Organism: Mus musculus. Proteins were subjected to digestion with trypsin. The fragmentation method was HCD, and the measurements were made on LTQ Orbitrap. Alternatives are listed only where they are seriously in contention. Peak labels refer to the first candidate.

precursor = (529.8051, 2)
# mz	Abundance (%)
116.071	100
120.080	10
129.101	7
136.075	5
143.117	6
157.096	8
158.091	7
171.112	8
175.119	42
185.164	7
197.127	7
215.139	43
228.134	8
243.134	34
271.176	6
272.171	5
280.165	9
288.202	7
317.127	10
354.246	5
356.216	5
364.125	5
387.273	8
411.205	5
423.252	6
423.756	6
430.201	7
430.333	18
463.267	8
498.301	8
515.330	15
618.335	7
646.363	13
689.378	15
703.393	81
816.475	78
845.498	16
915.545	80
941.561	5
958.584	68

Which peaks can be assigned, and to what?
116.071 a1+
703.393 y6+
915.545 y8+
816.475 y7+
215.139 a2+
175.119 y1+
243.134 b2+
515.330 y4+
317.127 internal GMQ
171.112 internal LG
228.134 internal QV
498.301 y4-NH3+
387.273 y3+
288.202 y2+
158.091 y1-NH3+
143.117 internal LG-CO
271.176 y2-NH3+
356.216 b3+

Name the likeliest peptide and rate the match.
#1 [+28.0313]-DVLGMQVLR - 90%

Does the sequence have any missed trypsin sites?
There are none.

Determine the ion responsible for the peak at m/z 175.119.
m/z: 175.119 | Ion: y1+ | Description: the last residue (R), charge 1+

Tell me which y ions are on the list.
y1, y2, y3, y4, y6, y7 and y8.

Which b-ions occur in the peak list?
b2 and b3.